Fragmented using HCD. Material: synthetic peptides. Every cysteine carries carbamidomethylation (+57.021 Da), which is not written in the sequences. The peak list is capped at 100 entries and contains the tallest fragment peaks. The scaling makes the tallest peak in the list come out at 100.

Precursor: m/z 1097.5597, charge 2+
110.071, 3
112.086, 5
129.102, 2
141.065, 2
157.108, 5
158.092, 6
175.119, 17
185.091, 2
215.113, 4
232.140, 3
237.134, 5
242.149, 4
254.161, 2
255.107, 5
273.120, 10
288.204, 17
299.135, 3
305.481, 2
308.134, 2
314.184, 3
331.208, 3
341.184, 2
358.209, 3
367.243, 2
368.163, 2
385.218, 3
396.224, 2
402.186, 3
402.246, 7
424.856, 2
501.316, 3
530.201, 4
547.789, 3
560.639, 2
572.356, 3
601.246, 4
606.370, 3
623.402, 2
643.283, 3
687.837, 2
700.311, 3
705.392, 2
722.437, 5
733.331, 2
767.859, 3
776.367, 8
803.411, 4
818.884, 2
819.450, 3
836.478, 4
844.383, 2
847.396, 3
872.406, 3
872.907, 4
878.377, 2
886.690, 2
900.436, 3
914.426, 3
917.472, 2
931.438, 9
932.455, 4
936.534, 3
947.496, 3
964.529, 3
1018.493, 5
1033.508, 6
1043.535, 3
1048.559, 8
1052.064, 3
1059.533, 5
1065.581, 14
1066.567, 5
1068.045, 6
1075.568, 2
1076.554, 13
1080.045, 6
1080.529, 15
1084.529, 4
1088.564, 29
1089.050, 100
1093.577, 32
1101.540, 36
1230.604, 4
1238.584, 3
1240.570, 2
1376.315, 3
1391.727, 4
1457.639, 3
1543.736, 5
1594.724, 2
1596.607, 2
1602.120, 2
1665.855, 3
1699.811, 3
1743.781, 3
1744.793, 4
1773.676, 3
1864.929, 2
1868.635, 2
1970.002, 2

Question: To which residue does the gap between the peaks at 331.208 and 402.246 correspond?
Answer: Difference 71.038, in line with alanine (A) (residue mass 71.037).

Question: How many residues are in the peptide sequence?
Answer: It has 21 residues.

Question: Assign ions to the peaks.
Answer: 175.119 -> y1; 232.140 -> y2; 331.208 -> y3; 402.246 -> y4; 501.316 -> y5; 572.356 -> y6; 803.411 -> y8; 917.472 -> y9; 1101.540 -> y11; 1230.604 -> y12; 1543.736 -> y15; 1699.811 -> y17; 914.426 -> y18²⁺; 254.161 -> b2; 367.243 -> b3; 722.437 -> b7; 836.478 -> b8; 964.529 -> b9; 1093.577 -> b10; 1391.727 -> b13; 776.367 -> b14²⁺; 847.396 -> b16²⁺; 932.455 -> b18²⁺; 157.108 -> y1-H2O; 158.092 -> y1-NH3; 215.113 -> y2-NH3; 314.184 -> y3-NH3; 385.218 -> y4-NH3; 900.436 -> y9-NH3; 1084.529 -> y11-NH3; 237.134 -> b2-NH3; 705.392 -> b7-NH3; 819.450 -> b8-NH3; 947.496 -> b9-NH3; 1075.568 -> b10-H2O; 1076.554 -> b10-NH3; 687.837 -> b13-NH3²⁺; 767.859 -> b14-NH3²⁺; 936.534 -> a9; 1065.581 -> a10; 1088.564 -> precursor-H2O²⁺; 1089.050 -> precursor-NH3²⁺; 185.091 -> internal-PS; 242.149 -> internal-LQ; 299.135 -> internal-PSN; 396.224 -> internal-PLQG; 530.201 -> internal-PSNCA; 112.086 -> imm. R-NH3

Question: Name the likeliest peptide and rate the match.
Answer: RPLQGVANQEPSNCAAVAVGR
Confidence: very strong, 99%

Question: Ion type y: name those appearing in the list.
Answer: y1, y2, y3, y4, y5, y6, y8, y9, y11, y12, y15, y17 and y18.